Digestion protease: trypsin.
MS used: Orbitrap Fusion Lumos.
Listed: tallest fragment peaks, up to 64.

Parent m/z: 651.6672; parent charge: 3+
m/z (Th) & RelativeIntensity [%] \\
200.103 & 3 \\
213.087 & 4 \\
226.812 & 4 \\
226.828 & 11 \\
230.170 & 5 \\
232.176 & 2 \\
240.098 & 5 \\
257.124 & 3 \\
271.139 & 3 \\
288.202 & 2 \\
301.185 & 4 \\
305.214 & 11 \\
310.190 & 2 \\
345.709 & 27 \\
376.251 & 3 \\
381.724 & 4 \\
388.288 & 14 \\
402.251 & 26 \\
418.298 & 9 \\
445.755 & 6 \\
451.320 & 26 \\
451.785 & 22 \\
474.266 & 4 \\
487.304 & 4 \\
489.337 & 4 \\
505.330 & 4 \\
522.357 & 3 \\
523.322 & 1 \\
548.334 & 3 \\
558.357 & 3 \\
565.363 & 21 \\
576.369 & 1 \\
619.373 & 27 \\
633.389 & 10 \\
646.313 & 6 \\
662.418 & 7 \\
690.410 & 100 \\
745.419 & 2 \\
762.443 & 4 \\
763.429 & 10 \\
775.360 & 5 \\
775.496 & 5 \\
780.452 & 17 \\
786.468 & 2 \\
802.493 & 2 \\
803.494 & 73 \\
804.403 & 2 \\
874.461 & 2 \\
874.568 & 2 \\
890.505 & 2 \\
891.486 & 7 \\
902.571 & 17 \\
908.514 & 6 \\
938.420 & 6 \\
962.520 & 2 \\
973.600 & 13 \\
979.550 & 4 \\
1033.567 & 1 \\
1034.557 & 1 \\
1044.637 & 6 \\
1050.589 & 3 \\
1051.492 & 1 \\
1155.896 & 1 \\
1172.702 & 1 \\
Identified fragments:
288.202 y2 +LR
474.266 y4 +GE
646.313 y6 +GD
775.360 y7 +E
938.420 y8 +Y
1051.492 y9 +L
376.251 b1 +[+304.2071]-A
489.337 b2 +L
576.369 b3 +S
690.410 b4 +N
558.357 b3-H2O
662.418 a4
305.214 cleaved tag
ID: [+304.2071]-ALSNPDLYEGDGELR
Estimated probability: 0.99
Modifications: a TMTpro tag on the N-terminus; Calculated monoisotopic mass: 1951.9812 Da; Mass error: -0.7 ppm; Explained intensity: 26%; Bond coverage: 10 of 14; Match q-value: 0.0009; Residues whose order the peaks leave open: P5-D6, G10-D11, G12-E13, L14-R15
Likely co-fragmented peptide: [+304.2071]-LSNALVAAQQSNK[+304.2071], charge 3, m/z 651.38; its peaks: y1 451.320, b2 505.330, y2 565.363, b3 619.373, y4 780.452, b5 803.494, y5 908.514, b7 973.600, y6 979.550, b8 1044.637, y7 1050.589, b9 1172.702